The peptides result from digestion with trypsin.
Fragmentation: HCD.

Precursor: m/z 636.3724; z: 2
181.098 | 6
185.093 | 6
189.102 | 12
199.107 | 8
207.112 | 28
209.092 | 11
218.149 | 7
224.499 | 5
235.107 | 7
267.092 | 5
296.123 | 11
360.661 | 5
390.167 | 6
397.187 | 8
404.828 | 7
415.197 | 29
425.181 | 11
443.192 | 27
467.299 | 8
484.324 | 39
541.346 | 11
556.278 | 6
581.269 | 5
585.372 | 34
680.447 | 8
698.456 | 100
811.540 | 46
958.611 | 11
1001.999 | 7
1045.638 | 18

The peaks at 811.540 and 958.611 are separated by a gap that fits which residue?
Gap of 147.071 observed, consistent with residue mass 147.068 for phenylalanine (F).

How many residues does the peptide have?
A total of 11 residues.

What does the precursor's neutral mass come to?
1270.730 Da; that is (m/z − 1.00728) times 2.

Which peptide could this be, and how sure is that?
EPSFILTPLVR
ID confidence: 99%

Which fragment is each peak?
185.093: int. PS
199.107: a2
207.112: int. SF-CO
209.092: b2-H2O
235.107: int. SF
296.123: b3-H2O
443.192: b4-H2O
467.299: y4-NH3
484.324: y4
556.278: b5-H2O
585.372: y5
680.447: y6-H2O
698.456: y6
811.540: y7
958.611: y8
1045.638: y9

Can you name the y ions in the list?
y4, y5, y6, y7, y8 and y9.

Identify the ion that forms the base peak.
m/z 698.456 represents y6, namely the last 6 residues (LTPLVR), charge 1+.